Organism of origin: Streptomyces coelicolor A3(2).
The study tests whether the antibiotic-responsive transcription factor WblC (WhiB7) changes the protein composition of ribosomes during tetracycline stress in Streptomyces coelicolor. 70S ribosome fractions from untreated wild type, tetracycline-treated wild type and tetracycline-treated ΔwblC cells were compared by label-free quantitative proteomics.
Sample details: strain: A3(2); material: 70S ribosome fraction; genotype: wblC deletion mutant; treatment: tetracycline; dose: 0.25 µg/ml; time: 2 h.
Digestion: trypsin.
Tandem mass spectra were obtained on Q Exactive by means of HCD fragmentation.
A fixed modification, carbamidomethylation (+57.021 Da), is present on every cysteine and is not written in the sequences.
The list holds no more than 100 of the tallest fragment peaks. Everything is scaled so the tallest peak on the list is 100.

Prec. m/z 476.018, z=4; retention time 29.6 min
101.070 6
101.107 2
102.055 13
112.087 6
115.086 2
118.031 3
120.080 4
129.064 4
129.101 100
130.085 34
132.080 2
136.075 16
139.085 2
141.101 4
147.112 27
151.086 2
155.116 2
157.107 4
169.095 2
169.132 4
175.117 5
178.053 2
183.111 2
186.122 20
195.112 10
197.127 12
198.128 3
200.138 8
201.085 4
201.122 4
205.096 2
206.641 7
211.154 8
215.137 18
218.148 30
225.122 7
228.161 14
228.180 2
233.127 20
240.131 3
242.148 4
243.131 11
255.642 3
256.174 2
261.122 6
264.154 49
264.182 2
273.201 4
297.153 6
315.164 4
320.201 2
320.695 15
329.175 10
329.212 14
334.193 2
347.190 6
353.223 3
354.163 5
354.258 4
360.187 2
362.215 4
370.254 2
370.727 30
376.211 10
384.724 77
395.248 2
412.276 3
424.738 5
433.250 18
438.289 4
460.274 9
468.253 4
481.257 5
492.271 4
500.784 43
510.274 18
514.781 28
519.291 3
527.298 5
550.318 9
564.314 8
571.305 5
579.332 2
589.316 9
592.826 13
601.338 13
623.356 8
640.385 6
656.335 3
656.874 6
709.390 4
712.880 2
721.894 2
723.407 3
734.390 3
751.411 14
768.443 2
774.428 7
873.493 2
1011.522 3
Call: RVRDLQPYVGKELEAK 0.99
Monoisotopic mass: 1900.0530 Da; Matched intensity: 73%; Bonds covered: 14 of 15; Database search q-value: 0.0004; Protein match: Small ribosomal subunit protein bS1 (rpsA, Q9S2K5); Location: 160-175; Taxon: Streptomyces coelicolor
Marked peaks: 101.070 = immonium Q, 101.107 = immonium K, 102.055 = immonium E, 112.087 = immonium R-NH3, 120.080 = b2-NH3^2, 129.101 = y1-H2O, 130.085 = y1-NH3, 136.075 = immonium Y, 147.112 = y1, 186.122 = internal-GK, 198.128 = b3-NH3^2, 200.138 = y2-H2O, 201.085 = internal-EA, 201.122 = y2-NH3, 206.641 = b3^2, 215.137 = internal-EL-CO, 218.148 = y2, 225.122 = internal-EL-H2O, 228.180 = a2, 233.127 = internal-PY-CO, 242.148 = internal-LQ, 243.131 = internal-EL, 255.642 = b4-NH3^2, 256.174 = b2, 261.122 = internal-PY, 264.154 = b4^2, 297.153 = internal-GKE-H2O, 315.164 = internal-GKE, 320.695 = b5^2, 329.175 = y3-H2O, 347.190 = y3, 360.187 = internal-PYV, 376.211 = b6-NH3^2, 384.724 = b6^2, 395.248 = b3-NH3, 412.276 = b3, 424.738 = b7-NH3^2, 433.250 = b7^2, 460.274 = y4, 510.274 = b4-NH3, 514.781 = b8^2, 527.298 = b4, 564.314 = b9^2, 571.305 = y5-H2O, 589.316 = y5, 592.826 = b10^2, 623.356 = b5-NH3, 640.385 = b5, 656.874 = b11^2, 712.880 = b12-NH3^2, 751.411 = b6-NH3, 768.443 = b6, 774.428 = y7, 873.493 = y8, 1011.522 = b8-NH3